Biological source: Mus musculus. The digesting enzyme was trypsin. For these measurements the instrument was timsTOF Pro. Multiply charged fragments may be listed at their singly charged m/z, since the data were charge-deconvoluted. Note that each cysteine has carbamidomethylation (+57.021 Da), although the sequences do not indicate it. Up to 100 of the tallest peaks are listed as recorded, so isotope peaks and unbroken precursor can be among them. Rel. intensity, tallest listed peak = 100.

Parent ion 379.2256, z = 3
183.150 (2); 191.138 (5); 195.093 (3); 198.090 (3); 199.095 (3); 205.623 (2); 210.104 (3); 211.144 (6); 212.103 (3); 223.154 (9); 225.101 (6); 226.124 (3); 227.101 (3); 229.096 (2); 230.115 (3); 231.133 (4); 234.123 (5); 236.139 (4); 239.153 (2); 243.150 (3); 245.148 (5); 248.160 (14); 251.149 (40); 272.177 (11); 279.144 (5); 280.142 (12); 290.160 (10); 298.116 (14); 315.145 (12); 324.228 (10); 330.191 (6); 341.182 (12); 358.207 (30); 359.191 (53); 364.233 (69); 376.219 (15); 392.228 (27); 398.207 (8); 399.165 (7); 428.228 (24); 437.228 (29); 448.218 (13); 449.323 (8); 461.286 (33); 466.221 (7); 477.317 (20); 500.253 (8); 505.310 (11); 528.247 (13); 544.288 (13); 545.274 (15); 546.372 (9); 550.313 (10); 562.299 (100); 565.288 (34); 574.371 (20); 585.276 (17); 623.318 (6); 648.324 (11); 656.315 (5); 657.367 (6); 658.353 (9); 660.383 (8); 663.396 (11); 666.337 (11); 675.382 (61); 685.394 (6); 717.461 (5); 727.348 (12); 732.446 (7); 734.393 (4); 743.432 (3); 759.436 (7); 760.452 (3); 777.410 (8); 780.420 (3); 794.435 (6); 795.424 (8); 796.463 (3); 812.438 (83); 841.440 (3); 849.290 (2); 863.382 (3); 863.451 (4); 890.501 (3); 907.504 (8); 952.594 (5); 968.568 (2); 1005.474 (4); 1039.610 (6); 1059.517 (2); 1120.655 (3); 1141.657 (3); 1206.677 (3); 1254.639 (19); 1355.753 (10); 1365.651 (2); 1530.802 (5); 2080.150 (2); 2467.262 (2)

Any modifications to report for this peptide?
No modification to report.

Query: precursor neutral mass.
Neutral mass: 1134.655 Da; formula: (m/z − 1.00728) × 3.

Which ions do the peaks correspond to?
248.160 y2 +TK; 376.219 y3 +Q; 562.299 y4 +W; 675.382 y5 +L; 812.438 y6 +H; 211.144 b2 +PL; 324.228 b3 +I; 461.286 b4 +H; 574.371 b5 +L; 760.452 b6 +W; 231.133 y2-NH3; 358.207 y3-H2O; 359.191 y3-NH3; 544.288 y4-H2O; 545.274 y4-NH3; 657.367 y5-H2O; 658.353 y5-NH3; 794.435 y6-H2O; 398.207 y6-NH3 2+; 183.150 a2; 546.372 a5; 212.103 QT-H2O internal; 223.154 IH-CO internal; 230.115 QT internal; 251.149 IH internal; 315.145 WQ internal; 364.233 LIH internal; 428.228 LWQ internal; 437.228 HLW internal; 477.317 LIHL internal; 550.313 IHLW internal; 565.288 HLWQ internal

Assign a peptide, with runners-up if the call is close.
1) PLIHLWQTK | high

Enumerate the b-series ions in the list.
b2, b3, b4, b5 and b6.

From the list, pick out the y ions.
y2, y3, y4, y5 and y6.

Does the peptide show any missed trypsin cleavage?
Zero.

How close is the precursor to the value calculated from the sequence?
Expected m/z 379.2256; deviation 0.0 ppm.